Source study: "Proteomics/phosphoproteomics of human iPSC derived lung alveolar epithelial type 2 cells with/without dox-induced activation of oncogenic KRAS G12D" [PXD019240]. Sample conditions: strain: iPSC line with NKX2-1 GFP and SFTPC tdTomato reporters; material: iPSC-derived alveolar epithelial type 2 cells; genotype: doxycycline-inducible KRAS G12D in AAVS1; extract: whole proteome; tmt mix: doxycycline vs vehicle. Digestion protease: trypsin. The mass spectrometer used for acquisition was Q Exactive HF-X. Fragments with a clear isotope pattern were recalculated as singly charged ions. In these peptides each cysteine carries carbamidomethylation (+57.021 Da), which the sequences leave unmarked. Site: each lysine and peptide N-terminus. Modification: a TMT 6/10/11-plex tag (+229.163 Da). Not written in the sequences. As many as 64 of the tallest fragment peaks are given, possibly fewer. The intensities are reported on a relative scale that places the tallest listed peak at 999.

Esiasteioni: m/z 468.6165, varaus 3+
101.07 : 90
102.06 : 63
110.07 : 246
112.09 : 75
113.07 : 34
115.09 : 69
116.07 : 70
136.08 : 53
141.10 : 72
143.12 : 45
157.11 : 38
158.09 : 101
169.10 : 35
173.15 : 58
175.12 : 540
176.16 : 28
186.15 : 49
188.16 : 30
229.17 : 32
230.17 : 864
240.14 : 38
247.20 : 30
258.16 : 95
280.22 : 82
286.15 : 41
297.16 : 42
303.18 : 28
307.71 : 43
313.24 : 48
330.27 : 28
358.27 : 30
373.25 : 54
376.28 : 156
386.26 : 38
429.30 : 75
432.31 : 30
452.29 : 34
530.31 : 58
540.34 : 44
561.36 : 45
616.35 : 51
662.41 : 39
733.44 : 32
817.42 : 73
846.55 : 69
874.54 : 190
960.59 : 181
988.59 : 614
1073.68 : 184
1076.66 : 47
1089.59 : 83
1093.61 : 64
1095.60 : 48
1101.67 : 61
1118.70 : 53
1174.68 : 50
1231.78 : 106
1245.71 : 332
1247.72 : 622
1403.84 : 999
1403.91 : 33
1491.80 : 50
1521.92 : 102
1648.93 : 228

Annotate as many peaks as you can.
imm(Q) (101.07), imm(E) (102.06), imm(R-NH3) (112.09), y1-H2O (157.11), y1-NH3 (158.09), y1 (175.12), cleaved tag (230.17), y2-NH3 (286.15), y2 (303.18), b3++ (373.25), y4 (530.31), y7 (817.42), a4 (846.55), b4 (874.54), a5 (960.59), b5 (988.59), a6 (1073.68), b6 (1101.67), parent (1403.84)

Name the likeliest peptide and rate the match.
* KGTENLQR (prob. 99%)

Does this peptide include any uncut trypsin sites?
1, C-terminal to K1.

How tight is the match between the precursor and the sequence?
The error is -1.5 ppm, given a calculated m/z of 468.6172.

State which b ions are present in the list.
b3, b4, b5 and b6.